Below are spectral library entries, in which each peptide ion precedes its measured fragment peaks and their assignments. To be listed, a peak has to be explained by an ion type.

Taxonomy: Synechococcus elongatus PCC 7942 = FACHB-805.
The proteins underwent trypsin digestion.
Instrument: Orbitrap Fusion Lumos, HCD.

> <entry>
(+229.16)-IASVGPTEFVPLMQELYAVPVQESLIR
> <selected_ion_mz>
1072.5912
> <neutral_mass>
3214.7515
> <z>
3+
      m/z       int Annotation
   120.08        28    imm. F
   136.08         4    imm. Y
   169.13         3 int VP-CO
   175.12        12        y1
   183.15        21 int PL-CO
   197.13         4    int VP
   211.14        32    int PL
   258.11        14    int QE
   260.11        11    int MQ
   325.19         5   int PVQ
   342.18        11   int PLM
   343.25         6        b1
   371.19         5   int QEL
   389.15        12   int MQE
   414.29         7        b2
   470.24        21  int PLMQ
   488.32         9        y4
   501.32        13        b3
   541.26         4 int PVQES
   572.40         4        a4
   582.38         4    b4-H2O
   599.29        32 int PLMQE
   600.39        30        b4
   657.41        27        b5
   712.37        11 int PLMQEL
   745.42         5        y6
   837.50         4    b7-H2O
   855.51         7        b7
   924.51         5    y8-NH3
   941.54       100        y8
   956.56         4        a8
   984.56        40        b8
  1040.61        32        y9
  1103.63         6        a9
  1111.65        37       y10
  1131.62        50        b9
  1202.70         9       a10
  1230.69        93       b10
  1274.71        35       y11
  1387.79        16       y12
  1440.82         7       b12
  1516.84        10       y13
  1517.84        11     y13+i
  1571.87         6       b13
  1627.88         4   y14-NH3
  1644.90         9       y14
  1775.92         4       y15
  1776.93         5     y15+i
  1986.07        12       y17
  1987.08        18     y17+i
Match confidence: firm

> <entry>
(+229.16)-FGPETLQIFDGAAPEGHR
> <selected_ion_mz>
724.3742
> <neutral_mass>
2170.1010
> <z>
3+
      m/z       int Annotation
   110.07        10    imm. H
   120.08        60    imm. F
   158.09         7    y1-NH3
   175.12        55        y1
   187.14         7 int TL-CO
   197.13         8 int TL-H2O
   214.16         9 int LQ-CO
   215.14         8    int TL
   230.17        43 whole tag
   242.15        16    int LQ
   244.09         8   int DGA
   263.10         9    int FD
   298.15        11      y5²⁺
   320.12        10   int FDG
   369.20        25        y3
   377.24         9        b1
   434.26        25        b2
   578.27        14    y5-NH3
   595.29        51        y5
   632.36         9        a4
   660.36        50        b4
   666.33        24        y6
   733.41        13        a5
   737.37        12        y7
   743.39        35    b5-H2O
   761.40       100        b5
   794.39        63        y8
   846.49        13        a6
   874.49        52        b6
   909.42        58        y9
   974.55        10        a7
  1002.55        61        b7
  1056.49        67       y10
  1115.63         8        b8
  1169.57        20       y11
  1297.62         7       y12
Match confidence: firm